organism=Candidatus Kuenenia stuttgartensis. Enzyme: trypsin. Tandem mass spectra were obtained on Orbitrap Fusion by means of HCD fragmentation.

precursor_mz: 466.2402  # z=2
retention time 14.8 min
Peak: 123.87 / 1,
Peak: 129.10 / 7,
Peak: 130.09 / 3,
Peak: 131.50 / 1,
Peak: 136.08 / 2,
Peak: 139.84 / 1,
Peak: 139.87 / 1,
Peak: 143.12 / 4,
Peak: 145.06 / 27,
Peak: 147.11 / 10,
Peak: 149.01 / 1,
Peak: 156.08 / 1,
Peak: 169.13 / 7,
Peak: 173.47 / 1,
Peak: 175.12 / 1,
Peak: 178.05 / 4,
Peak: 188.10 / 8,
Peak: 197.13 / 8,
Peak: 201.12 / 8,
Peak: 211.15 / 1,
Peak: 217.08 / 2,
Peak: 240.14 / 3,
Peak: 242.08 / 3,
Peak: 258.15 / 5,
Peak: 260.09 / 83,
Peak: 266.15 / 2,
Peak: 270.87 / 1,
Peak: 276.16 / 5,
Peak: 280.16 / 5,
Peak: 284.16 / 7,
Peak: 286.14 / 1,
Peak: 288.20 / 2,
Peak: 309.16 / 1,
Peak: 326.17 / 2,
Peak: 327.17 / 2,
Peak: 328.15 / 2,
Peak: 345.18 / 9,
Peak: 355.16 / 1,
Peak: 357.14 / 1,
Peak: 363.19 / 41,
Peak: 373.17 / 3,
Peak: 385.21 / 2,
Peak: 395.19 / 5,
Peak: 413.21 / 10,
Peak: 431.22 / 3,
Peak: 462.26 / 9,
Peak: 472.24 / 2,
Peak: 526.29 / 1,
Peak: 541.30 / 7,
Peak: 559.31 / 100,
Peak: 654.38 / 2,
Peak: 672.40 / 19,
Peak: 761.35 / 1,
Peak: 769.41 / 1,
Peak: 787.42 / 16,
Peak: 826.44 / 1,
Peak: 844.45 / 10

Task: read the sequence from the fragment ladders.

With m/z 466.2402 and charge 2+, the precursor has a neutral mass of 930.466 Da.

From the C-terminus, the y series, with water plus one proton (19.018) as its origin:
y1 147.11: +128.09 = K
y2 276.16: +129.05 = E
y3 363.19: +87.03 = S
y4 462.26: +99.07 = V
y5 559.31: +97.05 = P
y6 672.40: +113.09 = L/I
y7 787.42: +115.02 = D
y8 844.45: +57.03 = G
What remains between the final y ion and the whole peptide (MH+)? 87.02 = S

b-ion series, N-terminus onward, starting at 1.007 (a proton):
b2 145.06: +144.05 = a mass that would fit G + S
b3 260.09: +115.03 = D
b4 373.17: +113.08 = L/I

Match: SGDLPVSEK, calculated mass 930.466 Da. The ladders do not distinguish L from I.

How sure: 99%
Peaks accounted for: 147.11 (y_1 +K); 276.16 (y_2 +E); 363.19 (y_3 +S); 462.26 (y_4 +V); 559.31 (y_5 +P); 280.16 (y_5 2+); 672.40 (y_6 +L); 787.42 (y_7 +D); 844.45 (y_8 +G); 145.06 (b_2 +SG); 260.09 (b_3 +D); 373.17 (b_4 +L); 129.10 (y_1-H2O); 130.09 (y_1-NH3); 258.15 (y_2-H2O); 345.18 (y_3-H2O); 541.30 (y_5-H2O); 654.38 (y_6-H2O); 769.41 (y_7-H2O); 385.21 (y_7-H2O 2+); 826.44 (y_8-H2O); 242.08 (b_3-H2O); 355.16 (b_4-H2O); 169.13 (internal PV-CO); 197.13 (internal PV); 211.15 (internal LP); 217.08 (internal SE); 266.15 (internal PVS-H2O); 284.16 (internal PVS); 286.14 (internal GDL); 326.17 (internal DLP); 413.21 (internal PVSE)